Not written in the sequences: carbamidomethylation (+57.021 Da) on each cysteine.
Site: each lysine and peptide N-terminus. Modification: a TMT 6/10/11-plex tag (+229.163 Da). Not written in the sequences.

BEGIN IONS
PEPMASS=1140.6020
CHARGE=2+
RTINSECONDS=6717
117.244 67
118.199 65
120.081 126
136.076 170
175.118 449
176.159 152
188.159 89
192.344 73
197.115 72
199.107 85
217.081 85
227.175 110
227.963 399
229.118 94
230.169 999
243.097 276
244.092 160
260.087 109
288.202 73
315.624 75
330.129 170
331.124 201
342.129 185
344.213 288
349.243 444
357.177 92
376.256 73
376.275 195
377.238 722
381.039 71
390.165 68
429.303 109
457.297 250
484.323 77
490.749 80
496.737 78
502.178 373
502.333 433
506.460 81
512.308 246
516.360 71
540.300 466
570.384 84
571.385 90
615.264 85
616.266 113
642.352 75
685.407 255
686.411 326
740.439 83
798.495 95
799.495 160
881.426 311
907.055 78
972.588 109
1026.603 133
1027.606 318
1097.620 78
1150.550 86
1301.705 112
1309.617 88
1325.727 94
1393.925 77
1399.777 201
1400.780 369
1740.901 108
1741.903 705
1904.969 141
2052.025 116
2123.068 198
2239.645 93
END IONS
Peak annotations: y1 175.118; y2 288.202; y4 502.333; y12 1399.777; y15 1740.901; b1 377.238; b2 540.300; b5 881.426; b9 1309.617; y4-H2O 484.323; a1 349.243; a2 512.308; internal AEE 330.129; internal PED 342.129; internal IQD 357.177; internal YPE 390.165; immonium F 120.081; immonium Y 136.076; cleaved tag 230.169
Likeliest peptide: FYPEDVAEELIQDITLR (strong, 90%)
Elemental formula: C101[13C]4H163N22[15N]O33; Theoretical neutral mass: 2279.1888 Da; Matched intensity: 41%; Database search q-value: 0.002

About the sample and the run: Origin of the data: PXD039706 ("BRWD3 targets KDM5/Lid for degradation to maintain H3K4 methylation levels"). Source species: Drosophila melanogaster. Recorded for this sample: material: embryos; time: 18-24 h after egg laying; extract: anti-HA immunoprecipitation; mixed conditions: BRWD3-HA IP and Oregon-R control IP, 3 replicates each. The sample was digested using trypsin. Spectra from Orbitrap Fusion, fragmentation method HCD.